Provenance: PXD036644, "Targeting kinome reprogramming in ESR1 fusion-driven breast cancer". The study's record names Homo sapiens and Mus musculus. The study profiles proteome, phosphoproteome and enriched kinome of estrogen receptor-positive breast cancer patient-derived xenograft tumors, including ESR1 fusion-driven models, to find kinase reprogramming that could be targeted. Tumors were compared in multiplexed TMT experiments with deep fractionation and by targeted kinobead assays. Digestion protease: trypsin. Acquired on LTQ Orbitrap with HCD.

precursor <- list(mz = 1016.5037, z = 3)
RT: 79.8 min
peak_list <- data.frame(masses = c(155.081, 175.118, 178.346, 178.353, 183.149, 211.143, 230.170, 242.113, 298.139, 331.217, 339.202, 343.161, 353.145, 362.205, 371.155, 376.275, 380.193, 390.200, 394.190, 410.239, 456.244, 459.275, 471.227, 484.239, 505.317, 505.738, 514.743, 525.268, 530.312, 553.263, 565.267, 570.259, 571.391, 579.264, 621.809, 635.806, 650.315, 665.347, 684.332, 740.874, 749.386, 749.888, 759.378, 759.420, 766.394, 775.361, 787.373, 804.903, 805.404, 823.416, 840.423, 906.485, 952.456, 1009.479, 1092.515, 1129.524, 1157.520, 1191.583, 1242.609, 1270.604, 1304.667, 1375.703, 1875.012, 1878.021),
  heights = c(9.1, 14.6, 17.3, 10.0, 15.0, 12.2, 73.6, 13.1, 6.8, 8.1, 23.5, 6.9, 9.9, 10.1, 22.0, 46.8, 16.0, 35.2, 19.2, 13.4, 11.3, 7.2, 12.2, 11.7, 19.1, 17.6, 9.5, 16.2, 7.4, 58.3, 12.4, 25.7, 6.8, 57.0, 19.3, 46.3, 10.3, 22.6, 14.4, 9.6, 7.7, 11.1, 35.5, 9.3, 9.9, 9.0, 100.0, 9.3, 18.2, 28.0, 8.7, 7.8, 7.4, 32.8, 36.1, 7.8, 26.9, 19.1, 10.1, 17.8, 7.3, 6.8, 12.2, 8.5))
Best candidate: [+229.1629]-C[+57.0215]YPHPGSELPLQALVM[+15.9949]GEGTC[+57.0215]EK[+229.1629]
Match confidence: almost certain
Mods: a TMT 6/10/11-plex tag on the N-terminus, carbamidomethylation on C1, oxidation on M16, carbamidomethylation on C21 and a TMT 6/10/11-plex tag on K23
Formula: C126[13C]8H213N31[15N]2O41S3
Theoretical neutral mass: 3046.4968 Da
Bond coverage: 19 of 22
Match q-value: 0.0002
Measured neutral mass: 3046.489 Da
Peak assignments: 155.081 [int(PG)], 183.149 [int(LP-CO)], 211.143 [int(LP)], 230.170 [tag ion], 242.113 [int(PGS)], 339.202 [int(PLQ)], 362.205 [a1], 371.155 [int(PGSE)], 376.275 [y1], 390.200 [b1], 394.190 [b4²⁺], 410.239 [int(PLQA)], 471.227 [b6²⁺], 484.239 [int(PGSEL)], 505.317 [y2], 505.738 [b7-H2O²⁺], 514.743 [b7²⁺], 525.268 [a2], 553.263 [b2], 570.259 [b8-H2O²⁺], 579.264 [b8²⁺], 635.806 [b9²⁺], 650.315 [b3], 665.347 [y3], 684.332 [b10²⁺], 740.874 [b11²⁺], 759.378 [a4], 766.394 [y4], 787.373 [b4], 804.903 [b12²⁺], 805.404 [y5-H2O], 823.416 [y5], 840.423 [b13²⁺], 952.456 [y6], 1009.479 [y7], 1092.515 [y8-CH4SO], 1129.524 [a8], 1157.520 [b8], 1191.583 [y9-CH4SO], 1242.609 [a9], 1270.604 [b9], 1304.667 [y10-CH4SO], 1375.703 [y11-CH4SO]